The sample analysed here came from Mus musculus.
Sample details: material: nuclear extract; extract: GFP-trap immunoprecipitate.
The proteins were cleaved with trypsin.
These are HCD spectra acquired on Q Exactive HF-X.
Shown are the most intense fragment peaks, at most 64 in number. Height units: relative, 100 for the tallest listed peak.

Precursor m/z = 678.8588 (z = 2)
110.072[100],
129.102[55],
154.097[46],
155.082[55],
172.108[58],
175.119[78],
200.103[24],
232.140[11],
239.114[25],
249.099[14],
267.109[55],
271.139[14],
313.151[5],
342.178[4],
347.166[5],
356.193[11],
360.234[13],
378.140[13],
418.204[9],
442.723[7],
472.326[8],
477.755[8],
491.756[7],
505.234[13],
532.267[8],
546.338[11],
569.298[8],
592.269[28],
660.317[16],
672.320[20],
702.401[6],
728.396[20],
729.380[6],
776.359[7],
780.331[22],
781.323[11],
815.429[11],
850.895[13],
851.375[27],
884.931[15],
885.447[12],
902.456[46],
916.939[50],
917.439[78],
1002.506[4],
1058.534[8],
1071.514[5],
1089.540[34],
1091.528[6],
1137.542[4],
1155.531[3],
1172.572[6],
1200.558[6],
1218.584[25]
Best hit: ALNGVSSPVSSNPK
Probability: 0.90
Modifications: none
Elemental formula: C57H97N17O21
Cleavages seen: 7 of 13
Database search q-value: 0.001
From protein: Protein phosphatase 1 regulatory subunit 12C (Ppp1r12c, Q3UMT1)
Order not shown by the fragments: A1-L2, P8-V9, S10-K14
What each peak is: y5+ = 532.267, y7+ = 728.396, y8+ = 815.429, y9+ = 902.456, y11+ = 1058.534, y12+ = 1172.572, b4+ = 356.193, y1-H2O+ = 129.102, y9-NH3+ = 885.447, y9-H2O++ = 442.723